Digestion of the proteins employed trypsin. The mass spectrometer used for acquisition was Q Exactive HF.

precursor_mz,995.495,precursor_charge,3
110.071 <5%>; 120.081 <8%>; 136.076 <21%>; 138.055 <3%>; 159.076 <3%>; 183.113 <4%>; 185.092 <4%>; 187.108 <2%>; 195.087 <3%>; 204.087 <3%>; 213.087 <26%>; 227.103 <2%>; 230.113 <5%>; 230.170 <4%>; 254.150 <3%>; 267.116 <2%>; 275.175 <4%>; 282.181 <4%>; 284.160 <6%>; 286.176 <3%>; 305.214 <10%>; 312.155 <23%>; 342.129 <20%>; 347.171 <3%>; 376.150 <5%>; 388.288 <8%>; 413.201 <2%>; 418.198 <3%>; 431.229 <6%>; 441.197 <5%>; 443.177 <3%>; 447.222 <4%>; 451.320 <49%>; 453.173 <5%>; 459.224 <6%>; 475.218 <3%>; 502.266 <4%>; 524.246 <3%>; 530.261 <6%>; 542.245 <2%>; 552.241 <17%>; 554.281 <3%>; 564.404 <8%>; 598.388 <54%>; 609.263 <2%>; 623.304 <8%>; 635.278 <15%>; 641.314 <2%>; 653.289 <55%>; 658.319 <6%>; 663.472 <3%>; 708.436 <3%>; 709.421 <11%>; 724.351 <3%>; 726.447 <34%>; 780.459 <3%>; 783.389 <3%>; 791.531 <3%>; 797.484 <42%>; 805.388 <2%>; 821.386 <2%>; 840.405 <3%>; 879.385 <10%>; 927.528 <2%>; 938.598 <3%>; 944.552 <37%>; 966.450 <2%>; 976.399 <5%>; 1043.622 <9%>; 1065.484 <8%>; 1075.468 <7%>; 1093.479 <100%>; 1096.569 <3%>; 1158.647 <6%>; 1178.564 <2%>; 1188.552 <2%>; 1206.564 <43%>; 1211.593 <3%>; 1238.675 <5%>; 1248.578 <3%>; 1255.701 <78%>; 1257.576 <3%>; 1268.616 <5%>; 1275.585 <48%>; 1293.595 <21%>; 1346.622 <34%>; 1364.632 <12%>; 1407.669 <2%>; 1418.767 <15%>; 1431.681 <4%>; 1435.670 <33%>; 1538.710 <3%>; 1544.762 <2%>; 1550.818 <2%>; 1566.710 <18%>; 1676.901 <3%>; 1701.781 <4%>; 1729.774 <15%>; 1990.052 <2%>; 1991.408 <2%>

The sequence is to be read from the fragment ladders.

The precursor appears at m/z 995.495 with charge 3+; its neutral mass is 2983.463 Da.

Stepping through the y ions from the C-terminus, beginning from water plus a proton (19.018):
y1 451.320: +432.302 = K(+304.21)
y2 598.388: +147.068 = F
y3 726.447: +128.059 = Q
y4 797.484: +71.037 = A
y5 944.552: +147.068 = F
y6 1043.622: +99.070 = V
y7 1158.647: +115.025 = D
y8 1255.701: +97.054 = P
y9 1418.767: +163.066 = Y
From the last y ion up to MH+: 1565.70 = a gap of unknown composition

The b-ion series, read from the N-terminus, with a start of 1.007 (one proton):
b2 195.087: +194.080 = a gap that may be G + H (this step gives no order)
b4 453.173: +258.086 = a mass that would fit E + E
b5 552.241: +99.068 = V
b6 653.289: +101.048 = T
b8 879.385: +226.096 = a gap that may be E + P (this step gives no order)
b10 1093.479: +214.094 = a gap that may be D + V (this step gives no order)
b11 1206.564: +113.085 = L/I
b12 1293.595: +87.031 = S
b13 1364.632: +71.037 = A
b14 1435.670: +71.038 = A
b15 1566.710: +131.040 = M
b16 1729.774: +163.064 = Y

What the steps support is [194.080 Da][258.086 Da]VT[226.096 Da][214.094 Da]LSAAMYPDVFAQFK[+304.2071]; they leave the rest open. Leu and Ile weigh the same, so both are written L.

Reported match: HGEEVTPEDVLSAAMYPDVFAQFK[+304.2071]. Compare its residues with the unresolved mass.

HG weighs 194.080, for the gap of 194.080.
EE weighs 258.085, for the gap of 258.086.
PE weighs 226.095, for the gap of 226.096.
DV weighs 214.095, for the gap of 214.094.
Peptide mass: 2983.460 Da (calculated).

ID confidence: confident, 99%
Fragment assignments:
110.071 imm. H
120.081 imm. F
136.076 imm. Y
159.076 int SA
185.092 int PD-28
195.087 b2
213.087 int PD
227.103 int PE
230.113 int SAA
305.214 tag ion
312.155 int PDV
342.129 int PED
347.171 int FAQ
376.150 int YPD
441.197 int PEDV
443.177 int TPED
451.320 y1
453.173 b4
459.224 int PDVF
475.218 int YPDV
524.246 a5
530.261 int PDVFA
552.241 b5
554.281 int PEDVL
598.388 y2
635.278 b6-18
641.314 int PEDVLS
653.289 b6
658.319 int PDVFAQ
708.436 y3-18
709.421 y3-17
726.447 y3
780.459 y4-17
797.484 y4
879.385 b8
927.528 y5-17
944.552 y5
976.399 b9-18
1043.622 y6
1065.484 a10
1075.468 b10-18
1093.479 b10
1158.647 y7
1178.564 a11
1188.552 b11-18
1206.564 b11
1238.675 y8-17
1255.701 y8
1275.585 b12-18
1293.595 b12
1346.622 b13-18
1364.632 b13
1407.669 a14
1418.767 y9
1435.670 b14
1538.710 a15
1566.710 b15
1701.781 a16
1729.774 b16